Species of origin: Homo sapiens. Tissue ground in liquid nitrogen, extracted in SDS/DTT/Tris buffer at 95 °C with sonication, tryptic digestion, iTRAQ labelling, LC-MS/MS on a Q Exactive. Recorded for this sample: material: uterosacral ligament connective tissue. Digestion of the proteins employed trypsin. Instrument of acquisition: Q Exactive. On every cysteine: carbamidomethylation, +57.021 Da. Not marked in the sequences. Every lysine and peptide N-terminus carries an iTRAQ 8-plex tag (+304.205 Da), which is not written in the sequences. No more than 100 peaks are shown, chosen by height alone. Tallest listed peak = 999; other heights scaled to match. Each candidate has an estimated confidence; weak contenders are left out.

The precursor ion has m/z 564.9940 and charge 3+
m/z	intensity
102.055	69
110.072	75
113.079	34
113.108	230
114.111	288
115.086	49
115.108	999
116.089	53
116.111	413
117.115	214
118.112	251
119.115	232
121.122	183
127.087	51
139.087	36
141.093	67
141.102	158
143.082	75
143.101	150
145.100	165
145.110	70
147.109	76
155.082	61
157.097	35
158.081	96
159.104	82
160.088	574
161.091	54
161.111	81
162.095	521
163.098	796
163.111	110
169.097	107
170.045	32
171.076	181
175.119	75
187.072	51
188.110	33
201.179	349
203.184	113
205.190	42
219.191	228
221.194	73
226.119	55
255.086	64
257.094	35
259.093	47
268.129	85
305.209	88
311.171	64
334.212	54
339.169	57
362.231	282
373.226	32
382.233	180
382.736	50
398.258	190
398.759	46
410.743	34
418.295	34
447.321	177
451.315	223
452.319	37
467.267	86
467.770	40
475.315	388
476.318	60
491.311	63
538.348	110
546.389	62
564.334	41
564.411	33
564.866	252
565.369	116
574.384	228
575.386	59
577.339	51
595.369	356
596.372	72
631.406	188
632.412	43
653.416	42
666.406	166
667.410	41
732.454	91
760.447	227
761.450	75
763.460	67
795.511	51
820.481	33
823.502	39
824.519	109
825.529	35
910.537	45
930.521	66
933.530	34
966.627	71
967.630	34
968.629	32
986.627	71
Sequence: GLVGEP[+15.9949]GPAGSK, probability 90%
Calculated monoisotopic mass: 1691.9668 Da
Precursor error: -3.9 ppm
Explained intensity: 51%
Bond coverage: 11 of 11
From protein: Collagen alpha-2(I) chain (COL1A2, P08123)
Position in protein: 343-354
Taxon: Homo sapiens
Observed mass: 1691.960 Da
Fragment ions: {"102.055": "imm E", "113.108": "reporter ion", "114.111": "reporter ion", "115.108": "reporter ion", "116.111": "reporter ion", "117.115": "reporter ion", "118.112": "reporter ion", "119.115": "reporter ion", "121.122": "reporter ion", "226.119": "internal GPA", "268.129": "internal P[+15.9949]GP", "305.209": "cleaved tag", "362.231": "b1", "373.226": "y5-H2O²⁺", "382.233": "y5²⁺", "382.736": "y5²⁺ isotope", "410.743": "y6²⁺", "447.321": "a2", "451.315": "y1", "452.319": "y1 isotope", "467.267": "y7²⁺", "467.770": "y7²⁺ isotope", "475.315": "b2", "476.318": "b2 isotope", "538.348": "y2", "546.389": "a3", "574.384": "b3", "575.386": "b3 isotope", "595.369": "y3", "596.372": "y3 isotope", "631.406": "b4", "632.412": "b4 isotope", "666.406": "y4", "667.410": "y4 isotope", "732.454": "a5", "760.447": "b5", "761.450": "b5 isotope", "763.460": "y5", "820.481": "y6", "930.521": "b7", "933.530": "y7"}